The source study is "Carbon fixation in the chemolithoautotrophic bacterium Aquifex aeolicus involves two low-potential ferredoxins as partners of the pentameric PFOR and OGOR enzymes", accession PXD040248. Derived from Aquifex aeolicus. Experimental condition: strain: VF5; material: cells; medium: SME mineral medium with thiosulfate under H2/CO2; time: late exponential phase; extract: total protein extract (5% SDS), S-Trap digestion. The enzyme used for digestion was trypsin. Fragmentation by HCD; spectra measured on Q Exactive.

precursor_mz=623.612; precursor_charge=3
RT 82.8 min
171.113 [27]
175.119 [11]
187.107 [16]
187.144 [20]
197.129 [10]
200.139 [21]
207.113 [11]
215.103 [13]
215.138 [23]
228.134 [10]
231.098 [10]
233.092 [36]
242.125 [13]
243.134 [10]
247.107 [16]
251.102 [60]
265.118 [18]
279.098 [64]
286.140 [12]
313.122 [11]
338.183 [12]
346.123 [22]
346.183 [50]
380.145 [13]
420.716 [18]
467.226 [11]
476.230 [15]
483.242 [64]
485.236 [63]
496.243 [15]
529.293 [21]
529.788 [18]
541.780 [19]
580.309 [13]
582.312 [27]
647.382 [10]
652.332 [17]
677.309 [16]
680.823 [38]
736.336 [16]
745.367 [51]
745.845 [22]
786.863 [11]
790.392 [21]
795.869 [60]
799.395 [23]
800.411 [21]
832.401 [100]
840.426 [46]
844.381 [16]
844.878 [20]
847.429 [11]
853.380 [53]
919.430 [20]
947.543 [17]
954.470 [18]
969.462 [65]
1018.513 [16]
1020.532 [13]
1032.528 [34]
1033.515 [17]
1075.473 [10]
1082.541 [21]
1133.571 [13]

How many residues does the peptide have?
A total of 16 residues.

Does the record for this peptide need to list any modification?
No reportable modification.

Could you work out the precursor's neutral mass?
1867.814 Da, i.e. (m/z − 1.00728) × 3.

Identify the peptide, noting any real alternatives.
1. YDTEDYLHSYVHGGGR [99%]

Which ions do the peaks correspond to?
- y_1, 175.119
- int. TE, 231.098
- y_5^2, 242.125
- a_2, 251.102
- b_2, 279.098
- int. DTE, 346.123
- y_4, 346.183
- b_3, 380.145
- y_9-H2O^2, 476.230
- y_5, 483.242
- y_9^2, 485.236
- y_10^2, 541.780
- y_6, 582.312
- y_12^2, 680.823
- y_13-H2O^2, 736.336
- y_7, 745.367
- y_14-H2O^2, 786.863
- y_14^2, 795.869
- y_8, 832.401
- y_15-H2O^2, 844.381
- y_15-H2O^2 13C, 844.878
- y_15^2, 853.380
- y_9, 969.462
- y_10, 1082.541
Likely interfering peptide: EYNPYLEYR (2+), giving y_2 338.183, y_3 467.226, y_4 580.309, y_6 840.426, y_7 954.470